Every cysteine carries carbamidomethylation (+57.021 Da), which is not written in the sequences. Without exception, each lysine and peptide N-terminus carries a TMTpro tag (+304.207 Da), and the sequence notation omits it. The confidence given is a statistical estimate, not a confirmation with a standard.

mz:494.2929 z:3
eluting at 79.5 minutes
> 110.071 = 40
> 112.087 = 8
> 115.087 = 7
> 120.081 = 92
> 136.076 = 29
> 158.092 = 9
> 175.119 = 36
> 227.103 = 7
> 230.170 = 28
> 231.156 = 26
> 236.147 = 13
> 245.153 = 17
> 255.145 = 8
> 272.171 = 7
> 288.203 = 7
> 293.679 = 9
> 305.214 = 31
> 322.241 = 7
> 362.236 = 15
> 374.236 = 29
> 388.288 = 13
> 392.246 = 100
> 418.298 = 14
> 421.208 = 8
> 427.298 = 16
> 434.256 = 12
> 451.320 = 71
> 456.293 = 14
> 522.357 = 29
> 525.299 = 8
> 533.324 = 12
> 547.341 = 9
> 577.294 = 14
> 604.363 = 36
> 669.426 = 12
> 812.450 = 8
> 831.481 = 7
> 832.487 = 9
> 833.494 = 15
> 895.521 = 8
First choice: SPPPEFAK (firm, 99%)
Modifications: only the fixed ones
Calculated mass: 1479.8583 Da
Mass error: -0.9 ppm
Share of listed intensity explained: 43%
Bonds covered: 5 of 7
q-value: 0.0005
Source protein: Importin subunit alpha-5 (KPNA1, P52294)
Location: 244-251
Stretches of unproven order: P4-E5
Assignments: 120.081 = immonium F, 305.214 = intact tag, 392.246 = b1, 421.208 = int. PPPE, 451.320 = y1, 522.357 = y2, 669.426 = y3, 812.450 = b5, 895.521 = y5

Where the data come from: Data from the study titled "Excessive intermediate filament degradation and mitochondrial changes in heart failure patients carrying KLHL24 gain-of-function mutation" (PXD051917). Material from Homo sapiens was analysed. enzyme=trypsin. MS/MS on Orbitrap Exploris 480, fragmentation by HCD.